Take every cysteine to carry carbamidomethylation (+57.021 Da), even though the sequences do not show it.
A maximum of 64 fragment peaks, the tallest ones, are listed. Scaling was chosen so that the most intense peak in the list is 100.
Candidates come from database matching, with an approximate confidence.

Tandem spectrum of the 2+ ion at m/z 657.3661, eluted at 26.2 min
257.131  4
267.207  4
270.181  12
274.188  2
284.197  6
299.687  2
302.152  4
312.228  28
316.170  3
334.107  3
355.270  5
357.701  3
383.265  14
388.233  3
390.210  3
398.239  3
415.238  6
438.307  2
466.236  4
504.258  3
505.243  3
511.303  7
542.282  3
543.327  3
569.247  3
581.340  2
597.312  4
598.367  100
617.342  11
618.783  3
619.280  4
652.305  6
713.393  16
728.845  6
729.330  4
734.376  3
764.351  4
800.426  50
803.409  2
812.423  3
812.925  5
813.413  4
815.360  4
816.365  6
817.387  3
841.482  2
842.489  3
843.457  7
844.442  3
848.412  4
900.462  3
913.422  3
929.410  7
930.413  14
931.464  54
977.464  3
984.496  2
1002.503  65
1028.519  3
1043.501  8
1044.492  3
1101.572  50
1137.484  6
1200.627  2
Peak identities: 598.367 (y(5)); 1002.503 (y(9)); 931.464 (y(8)); 800.426 (y(7)); 1101.572 (y(10)); 312.228 (b(3)); 713.393 (y(6)); 383.265 (b(4)); 270.181 (internal VVA); 355.270 (a(4)); 302.152 (internal VAM); 466.236 (y(8)^2); 813.413 (b(8)); 542.282 (y(10)-H2O^2); 334.107 (internal MSD); 388.233 (y(3)); 274.188 (y(2)); 581.340 (y(5)-NH3); 984.496 (y(9)-H2O)
Hits: {"LVVAMSDPLNVR": 0.99}
Molecular formula: C57H100N16O17S
Matched intensity: 69%
Cleavage: one end was not made by the enzyme
Order not fixed by the main ion series: L1-V2, V11-R12

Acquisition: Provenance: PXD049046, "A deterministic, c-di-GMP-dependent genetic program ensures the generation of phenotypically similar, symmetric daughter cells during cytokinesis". The sample under study is from Myxococcus xanthus. Conditions of this sample: material: cells; treatment: biotin 100 µM and cephalexin 35 µg/ml; time: 4 h; medium: 1% CTT liquid medium; extract: streptavidin enrichment of biotinylated proteins, on-bead tryptic digest. The protease used was trypsin. MS instrument: Orbitrap Exploris 480 | fragmentation: HCD.